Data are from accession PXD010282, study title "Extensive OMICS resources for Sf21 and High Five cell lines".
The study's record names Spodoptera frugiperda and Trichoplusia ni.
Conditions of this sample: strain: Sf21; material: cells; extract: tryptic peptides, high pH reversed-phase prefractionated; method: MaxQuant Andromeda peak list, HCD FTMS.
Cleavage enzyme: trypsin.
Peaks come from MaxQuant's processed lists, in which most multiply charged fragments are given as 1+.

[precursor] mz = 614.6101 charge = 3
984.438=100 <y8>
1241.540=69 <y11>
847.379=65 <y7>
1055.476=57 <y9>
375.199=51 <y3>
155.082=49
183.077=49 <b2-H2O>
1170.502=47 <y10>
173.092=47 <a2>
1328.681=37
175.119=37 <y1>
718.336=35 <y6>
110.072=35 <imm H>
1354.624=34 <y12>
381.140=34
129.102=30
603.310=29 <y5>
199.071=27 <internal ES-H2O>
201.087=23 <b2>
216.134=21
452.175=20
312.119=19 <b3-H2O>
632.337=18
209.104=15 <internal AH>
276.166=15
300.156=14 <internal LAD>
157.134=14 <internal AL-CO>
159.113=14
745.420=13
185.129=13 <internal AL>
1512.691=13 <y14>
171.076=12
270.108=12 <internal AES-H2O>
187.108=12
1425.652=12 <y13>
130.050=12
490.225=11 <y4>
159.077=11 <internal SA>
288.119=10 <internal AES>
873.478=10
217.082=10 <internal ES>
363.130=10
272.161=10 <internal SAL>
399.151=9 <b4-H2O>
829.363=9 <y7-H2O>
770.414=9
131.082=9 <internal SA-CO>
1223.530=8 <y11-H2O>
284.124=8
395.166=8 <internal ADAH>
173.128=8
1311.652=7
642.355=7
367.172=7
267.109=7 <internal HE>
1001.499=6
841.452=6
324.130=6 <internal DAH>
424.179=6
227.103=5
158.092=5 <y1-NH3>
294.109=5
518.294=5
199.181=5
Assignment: EAESALADAHEDLDAER
Match confidence: 0.99
Elemental formula: C74H116N22O33
Theoretical neutral mass: 1840.8075 Da
Mass error: +0.5 ppm
Share of listed intensity explained: 70%
Cleavages seen: 14 of 16
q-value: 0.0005
Stretches of unproven order: E1-A2, A15-E16